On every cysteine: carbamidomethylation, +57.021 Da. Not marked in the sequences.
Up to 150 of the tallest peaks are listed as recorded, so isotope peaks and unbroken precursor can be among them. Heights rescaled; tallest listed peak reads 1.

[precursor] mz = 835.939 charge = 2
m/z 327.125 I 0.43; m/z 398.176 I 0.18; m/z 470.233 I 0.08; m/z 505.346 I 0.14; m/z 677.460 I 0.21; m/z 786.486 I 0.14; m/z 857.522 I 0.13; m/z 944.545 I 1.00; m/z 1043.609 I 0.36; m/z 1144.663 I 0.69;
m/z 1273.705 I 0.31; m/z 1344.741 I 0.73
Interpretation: YYAETVSALNEVLAK (99%)
PTMs: none; Chemical formula: C76H119N17O25; Calculated monoisotopic mass: 1669.8563 Da; Intensity explained: 80%; Backbone bonds with an ion: 7 of 14; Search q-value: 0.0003; Order taken from the database: L9-K15
Annotated peaks:
786.486 → y7
857.522 → y8
944.545 → y9
1043.609 → y10
1144.663 → y11
1273.705 → y12
1344.741 → y13
398.176 → b3

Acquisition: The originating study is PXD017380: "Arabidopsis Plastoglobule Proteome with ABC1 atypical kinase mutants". The sample derives from Arabidopsis thaliana. The sample: strain: Col-0; time: 2.5 weeks growth; medium: soil, 16 hour photoperiod. The peptides come from proteins digested with trypsin. Measurements were performed with Q Exactive as the instrument.